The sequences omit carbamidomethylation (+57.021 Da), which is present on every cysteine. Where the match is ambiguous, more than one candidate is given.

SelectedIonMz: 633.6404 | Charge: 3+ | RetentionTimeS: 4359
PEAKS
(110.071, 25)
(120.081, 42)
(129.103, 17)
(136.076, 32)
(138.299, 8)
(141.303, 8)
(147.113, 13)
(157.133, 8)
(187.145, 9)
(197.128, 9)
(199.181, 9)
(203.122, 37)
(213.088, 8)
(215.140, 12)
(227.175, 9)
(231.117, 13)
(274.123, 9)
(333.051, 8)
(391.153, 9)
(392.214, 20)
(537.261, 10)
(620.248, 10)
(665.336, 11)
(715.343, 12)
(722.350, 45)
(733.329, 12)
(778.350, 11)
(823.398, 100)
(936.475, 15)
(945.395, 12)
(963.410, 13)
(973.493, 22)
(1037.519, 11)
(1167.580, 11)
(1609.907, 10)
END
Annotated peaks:
  129.103 y1-H2O
  147.113 y1
  187.145 internal TI-CO
  197.128 internal TI-H2O
  203.122 a2
  215.140 internal TI
  231.117 b2
  274.123 internal CI
  392.214 y4
  620.248 b6
  665.336 y6
  722.350 y7
  733.329 b7
  823.398 y8
  936.475 y9
  963.410 b9
  1037.519 y10
Candidate: MVNSGMLETITGCISTGK (prob. 0.99)
Monoisotopic mass: 1897.8948 Da | Precursor mass error: +2.4 ppm | Share of listed intensity explained: 58% | Bonds covered: 10 of 17 | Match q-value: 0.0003 | Protein's organism: Mus musculus | Order taken from the database: M1-V2, N3-M6, C13-I14, S15-G17

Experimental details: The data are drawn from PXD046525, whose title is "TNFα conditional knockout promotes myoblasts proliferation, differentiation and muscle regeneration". The specimen is from Mus musculus. Sample conditions: material: primary myoblasts; genotype: floxed control (Tnf flox); time: 2 days differentiation; extract: cytoplasmic protein fraction. Proteins were subjected to digestion with trypsin. MS2 spectra: HCD, acquired on Orbitrap Exploris 480.